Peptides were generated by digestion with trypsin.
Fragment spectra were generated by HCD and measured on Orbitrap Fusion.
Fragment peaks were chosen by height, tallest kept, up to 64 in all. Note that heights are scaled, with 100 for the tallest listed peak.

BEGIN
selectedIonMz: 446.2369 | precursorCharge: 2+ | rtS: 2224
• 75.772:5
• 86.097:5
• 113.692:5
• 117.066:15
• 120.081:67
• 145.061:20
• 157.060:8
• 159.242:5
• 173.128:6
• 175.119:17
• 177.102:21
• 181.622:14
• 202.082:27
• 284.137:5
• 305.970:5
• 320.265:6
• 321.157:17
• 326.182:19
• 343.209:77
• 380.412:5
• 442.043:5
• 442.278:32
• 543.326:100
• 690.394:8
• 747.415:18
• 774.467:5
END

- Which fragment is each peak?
  175.119 [y1+ +R], 343.209 [y3+ +PA], 442.278 [y4+ +V], 543.326 [y5+ +T], 690.394 [y6+ +F], 747.415 [y7+ +G], 145.061 [b2+ +SG], 202.082 [b3+ +G], 326.182 [y3-NH3+], 117.066 [a2+], 120.081 [imm F]

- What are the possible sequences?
  - SGGFTVPAR: confident, 99%

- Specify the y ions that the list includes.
  y1, y3, y4, y5, y6 and y7.

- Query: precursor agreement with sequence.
  Since the calculated m/z is 446.2378, the error works out to -2.0 ppm.

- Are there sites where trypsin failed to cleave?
  Missed cleavages: none.

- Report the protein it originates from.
  Pullulanase 1, chloroplastic (PU1, Q8GTR4), residues 946 to 954; it is shared, with other genes numbering 4.